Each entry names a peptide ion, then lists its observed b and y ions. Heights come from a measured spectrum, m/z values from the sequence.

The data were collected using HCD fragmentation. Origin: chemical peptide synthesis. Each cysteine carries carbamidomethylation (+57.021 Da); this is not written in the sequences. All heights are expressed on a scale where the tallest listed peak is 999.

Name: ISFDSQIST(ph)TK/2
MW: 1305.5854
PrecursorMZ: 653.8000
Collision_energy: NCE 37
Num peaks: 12
147.1128 330 y1
201.1234 999 b2
248.1605 50 y2
429.1745 130 y3
463.2187 90 b4
516.2065 919 y4
629.2906 539 y5
678.3093 230 b6
844.3812 789 y7
959.4081 599 y8
1106.4766 350 y9
1193.5085 410 y10

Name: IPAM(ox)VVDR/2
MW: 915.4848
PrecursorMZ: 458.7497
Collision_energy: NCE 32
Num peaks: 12
175.1190 110 y1
211.1441 40 b2
282.1812 10 b3
290.1459 20 y2
318.1627 20 y5^2
353.6812 20 y6^2
389.2143 70 y3
402.2076 999 y7^2
488.2827 130 y4
635.3181 170 y5
706.3552 260 y6
803.4080 140 y7

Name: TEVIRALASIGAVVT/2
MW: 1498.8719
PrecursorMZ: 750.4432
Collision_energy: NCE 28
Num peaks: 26
120.0655 20 y1
219.1339 380 y2
231.0975 100 b2
318.2024 40 y3
330.1660 50 b3
389.2395 10 y4
446.2609 40 y5
471.2744 70 b9^2
527.8164 60 b10^2
556.3271 999 b11^2
559.3450 20 y6
591.8457 879 b12^2
599.3511 40 b5
641.3799 300 b13^2
646.3770 30 y7
670.3882 30 b6
690.9141 50 b14^2
717.4141 20 y8
783.4723 170 b7
854.5094 220 b8
941.5414 150 b9
1054.6255 230 b10
1057.6365 10 y11
1111.6470 130 b11
1182.6841 649 b12
1281.7526 460 b13

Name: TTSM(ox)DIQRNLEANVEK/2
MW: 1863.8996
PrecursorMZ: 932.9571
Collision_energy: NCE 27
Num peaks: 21
147.1128 519 y1
276.1554 999 y2
375.2238 539 y3
489.2667 549 y4
552.1970 240 b5
560.3038 999 y5
653.3088 529 b11^2
657.3622 330 y11^2
688.8274 430 b12^2
689.3464 340 y6
745.8488 599 b13^2
795.3831 689 b14^2
831.9094 330 y14^2
882.4332 230 y15^2
1176.5677 370 b10
1305.6104 889 b11
1313.7172 220 y11
1376.6475 509 b12
1490.6904 380 b13
1589.7588 749 b14
1718.8014 390 b15

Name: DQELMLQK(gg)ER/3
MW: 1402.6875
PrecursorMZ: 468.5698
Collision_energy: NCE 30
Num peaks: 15
175.1190 210 y1
244.0928 490 b2
273.6534 40 y3^2
304.1616 340 y2
337.6826 30 y4^2
373.1354 390 b3
394.2247 260 y5^2
459.7449 230 y6^2
486.2195 310 b4
516.2869 80 y7^2
546.2994 909 y3
580.8082 60 y8^2
674.3580 999 y4
787.4421 609 y5
918.4825 320 y6

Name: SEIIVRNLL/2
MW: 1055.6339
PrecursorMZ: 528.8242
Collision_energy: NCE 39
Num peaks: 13
132.1019 280 y1
217.0819 779 b2
245.1860 40 y2
330.1660 130 b3
359.2289 60 y3
443.2500 30 b4
515.3300 140 y4
614.3984 719 y5
698.4196 60 b6
727.4825 999 y6
812.4625 140 b7
840.5665 569 y7
925.5466 20 b8

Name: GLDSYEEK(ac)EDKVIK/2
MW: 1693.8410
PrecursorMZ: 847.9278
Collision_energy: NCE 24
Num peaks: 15
147.1128 569 y1
260.1969 529 y2
487.3603 200 y4
668.7988 190 b11^2
705.3616 679 y11^2
731.4298 210 y6
762.8751 999 y12^2
901.5353 210 y7
1030.5779 460 y8
1159.6205 589 y9
1208.4954 170 b10
1322.6838 190 y10
1336.5903 150 b11
1435.6587 460 b12
1548.7428 609 b13

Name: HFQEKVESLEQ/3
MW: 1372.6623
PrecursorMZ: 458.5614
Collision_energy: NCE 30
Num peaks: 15
147.0764 999 y1
276.1190 20 y2
285.1346 240 b2
335.6690 20 b5^2
385.2032 40 b6^2
413.1932 70 b3
449.7245 120 b7^2
493.2405 140 b8^2
542.2358 190 b4
549.7825 110 b9^2
614.3038 80 b10^2
670.3307 100 b5
769.3992 60 b6
898.4418 90 b7
985.4738 20 b8

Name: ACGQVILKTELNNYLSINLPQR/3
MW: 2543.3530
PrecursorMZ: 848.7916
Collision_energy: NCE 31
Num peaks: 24
175.1190 276 y1
232.0750 482 b2
400.2303 758 y3
417.1551 172 b4
513.3143 172 y4
516.2235 241 b5
627.3573 586 y5
629.3076 138 b6
721.3770 241 b13^2
740.4413 310 y6
742.3916 103 b7
802.9087 138 b14^2
901.9916 138 y15^2
940.5574 999 y8
958.5336 138 y16^2
959.5088 69 b17^2
1100.5769 69 b10
1103.6207 276 y9
1157.1499 69 y20^2
1213.6609 138 b11
1217.6637 103 y10
1331.7067 103 y11
1444.7906 69 y12
1573.8333 69 y13

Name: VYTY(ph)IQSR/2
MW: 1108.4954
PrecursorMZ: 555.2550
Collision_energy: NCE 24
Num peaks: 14
175.1190 20 y1
262.1510 50 y2
263.1390 250 b2
364.1867 40 b3
390.2096 60 y3
424.1891 250 y6^2
503.2936 110 y4
505.7208 390 y7^2
607.2164 20 b4
720.3004 10 b5
746.3233 190 y5
847.3710 999 y6
848.3590 120 b6
1010.4343 110 y7

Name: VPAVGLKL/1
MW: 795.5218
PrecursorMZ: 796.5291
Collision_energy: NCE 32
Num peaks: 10
197.1284 280 b2
260.1969 420 y2
268.1656 999 b3
367.2340 330 b4
424.2554 330 b5
430.3024 390 y4
529.3708 350 y5
537.3395 470 b6
665.4344 290 b7
697.4607 569 y7